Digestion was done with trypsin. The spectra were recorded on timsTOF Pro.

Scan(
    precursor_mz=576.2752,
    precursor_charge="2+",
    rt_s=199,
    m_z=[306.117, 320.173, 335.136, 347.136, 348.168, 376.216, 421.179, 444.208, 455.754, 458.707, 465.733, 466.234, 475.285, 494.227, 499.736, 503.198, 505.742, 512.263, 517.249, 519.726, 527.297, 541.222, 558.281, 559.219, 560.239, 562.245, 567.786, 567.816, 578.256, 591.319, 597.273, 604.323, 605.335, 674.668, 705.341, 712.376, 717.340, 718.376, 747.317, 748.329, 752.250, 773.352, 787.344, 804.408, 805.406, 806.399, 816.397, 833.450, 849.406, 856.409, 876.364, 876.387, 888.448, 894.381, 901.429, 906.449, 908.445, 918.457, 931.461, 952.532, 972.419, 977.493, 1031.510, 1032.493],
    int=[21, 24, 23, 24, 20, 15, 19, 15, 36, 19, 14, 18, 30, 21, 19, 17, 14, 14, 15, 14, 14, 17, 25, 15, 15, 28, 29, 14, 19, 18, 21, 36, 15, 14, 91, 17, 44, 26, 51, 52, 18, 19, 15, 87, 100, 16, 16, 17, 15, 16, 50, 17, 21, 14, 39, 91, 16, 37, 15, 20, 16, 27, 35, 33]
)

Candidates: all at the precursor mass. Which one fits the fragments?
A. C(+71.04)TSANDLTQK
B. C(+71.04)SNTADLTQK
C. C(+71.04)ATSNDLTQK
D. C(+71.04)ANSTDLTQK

C, namely C(+71.04)ATSNDLTQK. b and y ions matched: 4 for A, 3 for B, 7 for C and 4 for D.

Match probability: 99%
Assigned peaks: y3 +TQK 376.216; y5 +DL 604.323; y6 +N 718.376; y7 +S 805.406; y8 +T 906.449; y9 +A 977.493; b3 +C(+71.04)AT 347.136; y8-H2O 888.448